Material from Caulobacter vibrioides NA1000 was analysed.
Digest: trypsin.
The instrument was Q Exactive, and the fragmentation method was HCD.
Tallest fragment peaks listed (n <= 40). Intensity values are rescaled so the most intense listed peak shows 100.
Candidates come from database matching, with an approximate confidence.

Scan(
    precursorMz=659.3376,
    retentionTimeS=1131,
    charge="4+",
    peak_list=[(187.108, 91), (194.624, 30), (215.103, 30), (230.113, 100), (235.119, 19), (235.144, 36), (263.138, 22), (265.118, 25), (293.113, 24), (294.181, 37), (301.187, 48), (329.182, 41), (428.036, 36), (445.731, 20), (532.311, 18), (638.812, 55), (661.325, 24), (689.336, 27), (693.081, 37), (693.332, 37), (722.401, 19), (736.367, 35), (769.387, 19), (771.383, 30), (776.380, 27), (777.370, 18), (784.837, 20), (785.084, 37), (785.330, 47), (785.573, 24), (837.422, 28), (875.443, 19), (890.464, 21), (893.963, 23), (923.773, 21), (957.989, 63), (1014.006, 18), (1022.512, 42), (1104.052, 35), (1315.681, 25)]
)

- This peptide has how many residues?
  Residues: 25.

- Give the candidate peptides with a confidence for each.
  1. TGAVVYEGAIDDKPTNKVEDIQGSK	0.99

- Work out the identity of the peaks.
  230.113 b3 | 235.144 internal-VY-CO | 263.138 internal-VY | 265.118 internal-YE-CO | 293.113 internal-YE | 301.187 a4 | 329.182 b4 | 532.311 y5 | 722.401 y13²⁺ | 736.367 y20³⁺ | 769.387 y21³⁺ | 771.383 y14-NH3²⁺ | 776.380 y7 | 777.370 b8 | 837.422 y15²⁺ | 875.443 y8 | 893.963 y16²⁺ | 957.989 y18²⁺ | 1014.006 y19-NH3²⁺ | 1022.512 y19²⁺ | 1104.052 y20²⁺ | 1315.681 y12

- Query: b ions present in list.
  b3, b4 and b8.

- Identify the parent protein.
  Thiol-disulfide isomerase and thioredoxin (CCNA_00220, A0A0H3C425), residues 144 to 168.